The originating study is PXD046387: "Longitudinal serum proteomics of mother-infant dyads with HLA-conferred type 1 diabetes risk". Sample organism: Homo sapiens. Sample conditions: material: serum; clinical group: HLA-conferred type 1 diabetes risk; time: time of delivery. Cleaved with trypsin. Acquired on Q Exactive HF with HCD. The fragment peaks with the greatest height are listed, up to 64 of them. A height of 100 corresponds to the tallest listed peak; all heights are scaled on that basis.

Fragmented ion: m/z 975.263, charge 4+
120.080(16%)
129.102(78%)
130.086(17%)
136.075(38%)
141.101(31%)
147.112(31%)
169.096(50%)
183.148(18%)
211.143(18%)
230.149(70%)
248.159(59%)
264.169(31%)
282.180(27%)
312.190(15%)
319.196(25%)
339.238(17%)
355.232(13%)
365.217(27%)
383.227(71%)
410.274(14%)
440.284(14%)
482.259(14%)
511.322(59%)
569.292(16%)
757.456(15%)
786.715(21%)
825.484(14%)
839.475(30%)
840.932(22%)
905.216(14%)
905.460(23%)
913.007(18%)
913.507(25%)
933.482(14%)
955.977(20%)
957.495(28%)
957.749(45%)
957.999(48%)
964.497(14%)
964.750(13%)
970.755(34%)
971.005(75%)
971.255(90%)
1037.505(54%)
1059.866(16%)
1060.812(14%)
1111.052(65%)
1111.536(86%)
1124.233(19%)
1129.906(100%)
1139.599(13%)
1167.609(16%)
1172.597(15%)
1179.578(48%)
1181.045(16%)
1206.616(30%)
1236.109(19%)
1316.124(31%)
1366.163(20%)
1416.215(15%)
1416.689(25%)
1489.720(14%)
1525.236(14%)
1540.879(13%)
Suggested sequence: APLTKPLKAFTVC[Carbamidomethyl]LHFYTELSSTRGYSIFSYATK
Confidence: 98%
Modified residues: carbamidomethylation on C13
Formula: C182H277N43O50S
Calculated mass: 3897.0175 Da
Intensity explained: 84%
Bond coverage: 21 of 33
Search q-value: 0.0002
Order not shown by the fragments: P6-L7, F10-V12, L20-F29
Assignments: 1129.91 y(29) 3+; 971.26 precursor-NH3 4+ isotope; 129.10 y(1)-H2O; 971.01 precursor-NH3 4+; 383.23 b(4); 230.15 y(2)-H2O; 1111.05 y(19) 2+; 248.16 y(2); 511.32 b(5); 1037.51 y(18) 2+; 169.10 b(2); 1179.58 y(20) 2+; 958.00 y(33) 4+ 2nd isotope; 957.75 y(33) 4+ isotope; 136.08 Imm-Y; 970.76 precursor-H2O 4+; 264.17 b(3)-H2O; 141.10 a(2); 147.11 y(1); 1316.12 y(22) 2+; 839.48 b(15) 2+; 957.50 y(33) 4+; 365.22 b(4)-H2O; 282.18 b(3); 319.20 y(3); 913.51 b(16) 2+ isotope; 905.46 y(16) 2+; 840.93 y(15) 2+; 786.72 y(20) 3+; 955.98 y(17) 2+; 1236.11 y(21) 2+; 913.01 b(16) 2+; 183.15 internal PL-CO; 211.14 internal PL; 130.09 y(1)-NH3; 339.24 internal KPL; 569.29 y(5); 1059.87 y(27) 3+; 120.08 Imm-F; 312.19 internal PLT; 1172.60 y(30) 3+; 482.26 y(4); 1489.72 y(25) 2+; 1525.24 y(26) 2+; 410.27 internal PLKA; 440.28 internal PLTK; 1139.60 b(30) 3+; 355.23 a(4); 1540.88 b(14)